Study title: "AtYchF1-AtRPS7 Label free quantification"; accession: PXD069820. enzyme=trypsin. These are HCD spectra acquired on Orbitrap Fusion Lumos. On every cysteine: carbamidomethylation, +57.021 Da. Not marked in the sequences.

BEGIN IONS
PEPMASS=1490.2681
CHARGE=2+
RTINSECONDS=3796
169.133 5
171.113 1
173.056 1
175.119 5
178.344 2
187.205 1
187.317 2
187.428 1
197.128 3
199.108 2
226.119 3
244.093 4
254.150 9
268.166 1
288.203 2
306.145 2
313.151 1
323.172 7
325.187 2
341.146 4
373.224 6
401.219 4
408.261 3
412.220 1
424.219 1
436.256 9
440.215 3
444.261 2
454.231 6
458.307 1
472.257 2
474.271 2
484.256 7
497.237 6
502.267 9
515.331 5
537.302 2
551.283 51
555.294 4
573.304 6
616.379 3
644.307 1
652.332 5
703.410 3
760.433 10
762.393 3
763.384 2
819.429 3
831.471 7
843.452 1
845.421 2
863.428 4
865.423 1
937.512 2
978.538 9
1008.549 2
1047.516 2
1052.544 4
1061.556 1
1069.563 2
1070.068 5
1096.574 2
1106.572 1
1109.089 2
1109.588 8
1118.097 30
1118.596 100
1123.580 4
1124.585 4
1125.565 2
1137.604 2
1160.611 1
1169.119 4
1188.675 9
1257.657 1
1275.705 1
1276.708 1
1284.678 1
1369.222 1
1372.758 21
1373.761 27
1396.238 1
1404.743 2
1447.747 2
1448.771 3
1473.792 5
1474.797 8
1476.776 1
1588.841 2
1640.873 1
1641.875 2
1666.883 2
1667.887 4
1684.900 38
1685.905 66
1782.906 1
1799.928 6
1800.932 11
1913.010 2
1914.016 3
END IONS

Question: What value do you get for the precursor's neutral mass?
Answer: 2978.522 Da [(m/z − 1.00728) × 2].

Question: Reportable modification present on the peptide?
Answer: Affirmative: carbamylation on the N-terminus.

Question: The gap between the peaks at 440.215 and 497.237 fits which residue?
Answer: The step is 57.022; glycine (G) has residue mass 57.021 and matches it.

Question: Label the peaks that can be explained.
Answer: y1 175.119, y2 288.203, y4 458.307, y5 515.331, y6 616.379, y7 703.410, y8 760.433, y9 831.471, y10 978.538, y12 1188.675, y13 1275.705, y14 1372.758, y17 1684.900, y18 1799.928, y19 1913.010, y21²⁺ 1069.563, y22²⁺ 1118.097, b1 173.056, b2 244.093, b3 341.146, b4 440.215, b5 497.237, b6 644.307, y17-H2O 1666.883, y17-NH3 1667.887, y18-NH3 1782.906, y22-H2O²⁺ 1109.089, y22-NH3²⁺ 1109.588, a3 313.151, a4 412.220, internal PVG 254.150, internal APV 268.166, internal GFT 306.145, internal PPQ 323.172, internal APVG 325.187, internal PVGF 401.219, internal TPPQ 424.219, internal PPQL 436.256, internal PQLD 454.231, internal PVGFT 502.267, internal PPQLD 551.283, internal PIFAGS 573.304, y13+i 1276.708, y14+i 1373.761, y17+i 1685.905, y18+i 1800.932, y19+i 1914.016

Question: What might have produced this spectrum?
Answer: [+43.0058]-EAPVGFTPPQLDPNTPSPIFAGSTGGLLR (very likely, 90%)

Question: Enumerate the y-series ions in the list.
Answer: y1, y2, y4, y5, y6, y7, y8, y9, y10, y12, y13, y14, y17, y18, y19, y21 and y22.